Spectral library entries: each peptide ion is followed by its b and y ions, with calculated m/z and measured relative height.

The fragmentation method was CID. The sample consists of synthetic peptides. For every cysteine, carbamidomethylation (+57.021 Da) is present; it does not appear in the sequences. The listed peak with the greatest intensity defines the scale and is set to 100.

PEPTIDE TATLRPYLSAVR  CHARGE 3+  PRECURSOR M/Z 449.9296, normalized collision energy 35
173.09	17.7% b2
173.12	17.7% y3^2
175.12	1.7% y1
216.63	7.8% y4^2
272.17	1.7% b5^2
273.17	3.5% y5^2
274.14	10.0% b3
274.19	10.0% y2
320.69	0.4% b6^2
345.22	9.2% y3
354.71	0.1% y6^2
387.22	39.2% b4
402.22	1.2% b7^2
432.26	45.2% y4
458.77	7.1% b8^2
481.28	20.0% y8^2
502.28	2.1% b9^2
537.82	54.1% y9^2
543.32	2.7% b5
545.34	4.9% y5
587.33	0.7% b11^2
588.35	100.0% y10^2
623.87	11.4% y11^2
640.38	0.2% b6
708.40	0.6% y6
803.44	0.6% b7
805.46	2.4% y7
916.53	0.5% b8
1003.56	0.1% b9
1074.59	0.1% b10
1074.64	0.1% y9

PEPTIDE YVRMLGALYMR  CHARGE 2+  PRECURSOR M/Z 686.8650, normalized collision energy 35
263.14	9.7% b2
306.16	6.0% y2
327.18	9.0% y5^2
332.19	1.0% b5^2
396.22	3.8% b7^2
412.23	6.8% y7^2
419.24	33.2% b3
469.22	19.5% y3
534.29	4.9% b9^2
550.28	10.6% b4
555.80	26.4% y9^2
582.31	17.7% y4
605.33	12.0% y10^2
653.34	16.5% y5
663.36	21.1% b5
710.37	66.9% y6
720.39	9.9% b6
791.42	26.4% b7
823.45	58.3% y7
904.51	71.6% b8
954.49	100.0% y8
1067.57	54.3% b9
1110.59	1.2% y9
1198.61	53.6% b10
1209.66	0.8% y10

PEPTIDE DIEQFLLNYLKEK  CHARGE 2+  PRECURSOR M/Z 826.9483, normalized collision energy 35
276.16	9.2% y2
358.16	8.7% b3
404.25	20.6% y3
454.27	0.7% y7^2
486.22	12.3% b4
510.81	1.2% y8^2
517.33	16.6% y4
584.34	5.5% y9^2
633.29	31.0% b5
648.37	23.9% y10^2
680.40	27.4% y5
689.37	0.2% b11^2
712.89	70.0% y11^2
746.37	24.8% b6
753.90	0.5% b12^2
769.43	55.4% y12^2
794.44	86.5% y6
859.46	13.4% b7
907.52	100.0% y7
973.50	6.1% b8
1020.61	93.4% y8
1136.56	23.8% b9
1167.68	79.9% y9
1249.65	12.1% b10
1295.74	22.1% y10
1377.74	0.6% b11
1424.78	11.3% y11
1506.78	17.6% b12

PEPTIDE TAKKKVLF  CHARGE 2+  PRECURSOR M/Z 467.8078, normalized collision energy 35
166.09	17.5% y1
173.09	4.0% b2
215.14	2.6% b4^2
279.17	13.8% y2
279.19	13.8% b5^2
301.19	3.2% b3
317.72	1.2% y5^2
328.73	1.8% b6^2
378.24	2.1% y3
381.77	41.6% y6^2
385.27	100.0% b7^2
417.28	15.6% y7^2
429.28	7.9% b4
506.33	10.8% y4
557.38	4.4% b5
634.43	26.4% y5
656.45	14.3% b6
762.52	13.4% y6
769.53	17.0% b7

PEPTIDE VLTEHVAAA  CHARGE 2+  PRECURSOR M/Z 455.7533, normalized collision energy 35
161.09	13.5% y2
213.16	30.4% b2
232.13	2.6% y3
234.63	0.1% y5^2
299.15	0.1% y6^2
314.21	3.2% b3
331.20	1.9% y4
349.68	2.1% y7^2
375.71	5.5% b7^2
406.22	2.2% y8^2
411.23	62.4% b8^2
443.25	0.8% b4
468.26	2.5% y5
580.31	3.6% b5
597.30	4.9% y6
679.38	7.3% b6
698.35	100.0% y7
750.41	40.4% b7
811.43	4.4% y8
821.45	21.0% b8

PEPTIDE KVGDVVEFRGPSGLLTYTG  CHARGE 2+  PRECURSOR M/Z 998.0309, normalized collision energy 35
285.19	0.7% b3
340.15	1.4% y3
400.22	14.7% b4
441.20	1.1% y4
499.29	8.5% b5
544.30	1.0% b10^2
554.28	3.3% y5
561.30	0.3% y11^2
598.36	12.9% b6
636.34	1.3% b12^2
664.85	4.2% b13^2
667.37	1.0% y6
699.36	4.5% y13^2
721.39	12.3% b14^2
724.39	2.1% y7
727.40	18.1% b7
777.94	40.2% b15^2
798.43	1.3% y15^2
811.42	3.3% y8
828.46	65.9% b16^2
874.47	13.9% b8
884.45	2.0% y17^2
908.47	6.3% y9
909.99	100.0% b17^2
933.98	5.8% y18^2
960.51	92.6% b18^2
965.49	20.0% y10
1030.57	26.6% b9
1087.59	8.9% b10
1121.59	20.6% y11
1184.64	2.0% b11
1268.66	51.7% y12
1271.67	8.4% b12
1328.70	9.1% b13
1397.71	38.8% y13
1441.78	20.1% b14
1496.77	32.4% y14
1554.86	14.0% b15
1595.84	37.9% y15
1655.91	1.9% b16
1710.87	2.4% y16
1767.89	17.2% y17
1818.97	0.2% b17
1866.96	4.9% y18

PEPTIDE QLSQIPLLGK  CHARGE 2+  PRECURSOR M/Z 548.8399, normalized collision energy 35
204.13	10.2% y2
242.15	7.4% b2
264.18	0.3% y5^2
317.22	5.4% y3
329.18	4.2% b3
384.75	2.6% y7^2
428.27	8.7% y8^2
430.30	2.0% y4
457.24	1.6% b4
484.81	1.4% y9^2
527.36	100.0% y5
570.32	4.7% b5
640.44	22.3% y6
667.38	0.2% b6
768.50	4.3% y7
780.46	1.0% b7
855.53	25.3% y8
893.55	4.1% b8
950.57	1.1% b9
968.61	0.9% y9

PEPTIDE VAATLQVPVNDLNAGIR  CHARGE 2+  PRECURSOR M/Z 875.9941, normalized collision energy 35
288.20	0.2% y2
343.20	0.9% b4
345.22	1.1% y3
416.26	1.1% y4
456.28	2.7% b5
486.27	0.1% y9^2
530.30	2.2% y5
534.79	0.2% y10^2
584.33	7.2% y11^2
584.34	7.2% b6
643.39	2.2% y6
648.36	3.7% y12^2
683.41	28.2% b7
704.90	1.0% y13^2
755.42	1.6% y14^2
758.42	1.9% y7
780.46	0.9% b8
790.94	1.3% y15^2
872.46	0.1% y8
971.53	0.5% y9
993.57	0.9% b10
1068.58	100.0% y10
1108.60	0.7% b11
1167.65	16.3% y11
1221.68	1.3% b12
1295.71	10.3% y12
1335.73	0.9% b13
1406.76	1.0% b14
1408.79	1.7% y13
1463.79	0.2% b15
1509.84	0.1% y14
1576.87	1.2% b16
1580.88	0.1% y15

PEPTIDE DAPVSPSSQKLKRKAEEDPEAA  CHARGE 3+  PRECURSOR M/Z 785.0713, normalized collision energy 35
284.12	9.2% b3
290.13	1.0% y3
383.19	5.0% b4
387.19	31.2% y4
470.22	5.5% b5
480.22	0.9% y9^2
499.25	2.3% b10^2
502.21	3.2% y5
555.79	2.8% b11^2
558.27	3.5% y10^2
567.28	2.8% b6
654.31	3.7% b7
741.34	11.6% b8
742.91	11.4% y13^2
761.94	12.5% b14^2
797.46	1.5% b15^2
831.34	1.9% y8
850.45	4.9% y15^2
869.40	2.8% b9
893.97	4.3% y16^2
926.50	24.4% b17^2
942.49	82.6% y17^2
984.01	63.0% b18^2
986.01	100.0% y18^2
997.49	3.3% b10
1032.54	4.1% b19^2
1035.54	26.1% y19^2
1084.07	23.2% y20^2
1097.06	9.4% b20^2
1110.58	0.8% b11
1115.53	0.9% y10
1119.59	0.7% y21^2
1132.58	1.0% b21^2
1238.67	0.8% b12
1243.63	0.6% y11
1356.71	0.4% y12
1394.78	0.2% b13

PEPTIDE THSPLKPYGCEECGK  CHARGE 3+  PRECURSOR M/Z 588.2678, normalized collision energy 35
204.13	1.0% y2
212.10	0.2% b4^2
239.11	19.4% b2
247.11	0.2% y4^2
311.63	0.1% y5^2
326.15	6.4% b3
332.69	0.2% b6^2
364.16	2.8% y3
381.22	0.4% b7^2
391.64	0.5% y6^2
420.15	0.6% y7^2
423.20	0.2% b4
462.75	0.7% b8^2
491.26	0.9% b9^2
493.21	2.1% y4
501.69	0.6% y8^2
536.28	2.2% b5
550.21	11.5% y9^2
571.28	3.8% b10^2
614.26	5.9% y10^2
622.25	1.2% y5
635.80	0.8% b11^2
664.38	1.7% b6
670.80	1.5% y11^2
700.32	1.9% b12^2
719.33	73.5% y12^2
761.43	1.4% b7
762.84	100.0% y13^2
780.33	0.7% b13^2
782.28	2.0% y6
808.85	2.0% b14^2
831.37	0.6% y14^2
839.30	3.9% y7
924.49	0.3% b8
981.52	0.1% b9
1002.37	1.1% y8
1099.42	10.8% y9
1227.51	0.7% y10
1399.63	0.1% b12

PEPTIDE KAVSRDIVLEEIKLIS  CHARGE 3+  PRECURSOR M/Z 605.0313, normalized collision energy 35
200.14	1.4% b2
219.13	5.2% y2
287.20	0.3% y5^2
299.21	0.8% b3
329.19	6.5% b6^2
332.22	1.7% y3
351.72	0.2% y6^2
385.73	7.7% b7^2
416.24	0.2% y7^2
435.26	28.7% b8^2
460.31	10.6% y4
472.79	5.1% y8^2
491.81	41.4% b9^2
542.34	4.6% b5
556.33	36.3% b10^2
573.40	15.6% y5
578.86	3.1% y10^2
620.85	37.3% b11^2
636.38	0.2% y11^2
657.37	3.7% b6
677.39	41.9% b12^2
702.44	17.7% y6
714.43	2.3% y12^2
741.44	86.1% b13^2
757.94	9.0% y13^2
770.45	7.1% b7
797.98	100.0% b14^2
807.48	33.0% y14^2
831.48	20.2% y7
843.00	92.6% y15^2
854.52	99.8% b15^2
869.52	15.1% b8
944.57	12.8% y8
982.60	7.2% b9
1043.63	2.1% y9
1111.65	1.9% b10
1156.72	1.8% y10
1240.69	1.5% b11
1271.75	0.1% y11
1353.77	2.4% b12
1481.87	0.1% b13